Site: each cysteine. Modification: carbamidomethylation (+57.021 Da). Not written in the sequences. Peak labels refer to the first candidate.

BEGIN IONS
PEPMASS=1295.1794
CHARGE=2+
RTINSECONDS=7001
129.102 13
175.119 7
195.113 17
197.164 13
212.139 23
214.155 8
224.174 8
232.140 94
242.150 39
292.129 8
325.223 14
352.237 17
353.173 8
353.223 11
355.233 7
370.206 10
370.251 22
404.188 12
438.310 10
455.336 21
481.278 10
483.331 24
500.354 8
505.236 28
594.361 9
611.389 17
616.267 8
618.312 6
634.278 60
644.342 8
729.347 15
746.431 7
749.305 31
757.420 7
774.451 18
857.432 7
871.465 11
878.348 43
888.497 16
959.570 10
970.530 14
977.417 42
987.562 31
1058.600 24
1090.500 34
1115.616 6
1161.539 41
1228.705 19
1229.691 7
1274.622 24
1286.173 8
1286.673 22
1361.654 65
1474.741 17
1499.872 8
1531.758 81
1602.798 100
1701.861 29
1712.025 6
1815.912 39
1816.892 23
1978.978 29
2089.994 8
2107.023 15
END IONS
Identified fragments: 1602.798 (y(16)), 232.140 (y(2)), 1531.758 (y(15)), 1361.654 (y(13)), 634.278 (y(6)), 878.348 (y(8)), 977.417 (y(9)), 1161.539 (y(11)), 1815.912 (y(18)), 242.150 (int IQ), 1090.500 (y(10)), 749.305 (y(7)), 987.562 (b(8)), 1978.978 (y(19)), 1701.861 (y(17)), 505.236 (y(5)), 1058.600 (b(9)), 483.331 (b(4)), 1274.622 (y(12)), 1286.673 (p-NH3^2), 455.336 (a(4)), 1228.705 (b(11)), 774.451 (b(6)), 352.237 (b(3)-H2O), 1474.741 (y(14)), 611.389 (b(5)), 888.497 (b(7)), 2107.023 (y(20)), 970.530 (b(8)-NH3), 404.188 (y(4)), 871.465 (b(7)-NH3), 370.206 (int QIQ), 959.570 (a(8)), 594.361 (b(5)-NH3), 616.267 (y(6)-H2O), 214.155 (int IQ-CO), 224.174 (b(2)-H2O), 1286.173 (p-H2O^2), 292.129 (int QY), 2089.994 (y(20)-NH3), 355.233 (int IQI), 175.119 (y(1)), 757.420 (b(6)-NH3), 1712.025 (b(16)), 1115.616 (b(10))
Potential peptides:
- KIQIQYNVAGLSLALVEDETGDGR - very high, 99%
Modifications: none; Chemical formula: C112H185N31O39; Error: -0.1 ppm; Explained intensity: 83%; Bonds covered: 19 of 23; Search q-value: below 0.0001; Protein match: Outer membrane protein (HCBAA847_1133, A0AAI8QH29); Precursor neutral mass: 2588.344 Da; Stretches of unproven order: K1-I4, G21-D22

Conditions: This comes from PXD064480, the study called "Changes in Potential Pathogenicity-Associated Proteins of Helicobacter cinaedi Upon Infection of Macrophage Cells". The sample was sourced from Helicobacter cinaedi CCUG 18818 = ATCC BAA-847. Experimental condition: strain: ATCC BAA-847. Protein cleavage by trypsin. Mass spectrometer: Q Exactive HF.